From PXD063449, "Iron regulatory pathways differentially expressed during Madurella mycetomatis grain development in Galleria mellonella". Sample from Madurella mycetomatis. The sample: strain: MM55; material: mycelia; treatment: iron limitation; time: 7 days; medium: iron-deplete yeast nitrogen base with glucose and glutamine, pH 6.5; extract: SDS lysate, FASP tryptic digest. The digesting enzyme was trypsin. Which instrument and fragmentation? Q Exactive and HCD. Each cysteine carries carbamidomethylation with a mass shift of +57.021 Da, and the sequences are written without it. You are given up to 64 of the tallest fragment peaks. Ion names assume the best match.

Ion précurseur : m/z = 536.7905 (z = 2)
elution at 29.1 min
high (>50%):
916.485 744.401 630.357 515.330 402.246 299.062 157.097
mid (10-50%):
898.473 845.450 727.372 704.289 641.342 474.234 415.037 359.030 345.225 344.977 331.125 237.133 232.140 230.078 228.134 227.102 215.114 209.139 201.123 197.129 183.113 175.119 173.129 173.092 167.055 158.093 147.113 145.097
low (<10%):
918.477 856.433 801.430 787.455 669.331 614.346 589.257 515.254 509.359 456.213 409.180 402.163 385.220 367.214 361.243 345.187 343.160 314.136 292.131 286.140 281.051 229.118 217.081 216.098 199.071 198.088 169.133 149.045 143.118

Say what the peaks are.
y5 at 515.330, y4 at 402.246, y9 at 916.485, b2 at 157.097, y7 at 744.401, y6 at 630.357, y8 at 845.450, y1 at 175.119, y2 at 232.140, y2-NH3 at 215.114, b3 at 228.134, y1-NH3 at 158.093, internal AT at 173.092, internal TND at 331.125, y7-NH3 at 727.372, internal AT-CO at 145.097, internal DL-CO at 201.123, y3 at 345.225, internal ND at 230.078, internal TN at 216.098, y4-NH3 at 385.220, internal DL at 229.118, internal DLG at 286.140, internal ATND at 402.163, internal NDL at 343.160, internal TN-H2O at 198.088

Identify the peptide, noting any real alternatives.
GVATNDLGIGR
Confidence: 99%

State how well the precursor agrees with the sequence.
Since the calculated m/z is 536.7909, the error works out to -0.8 ppm.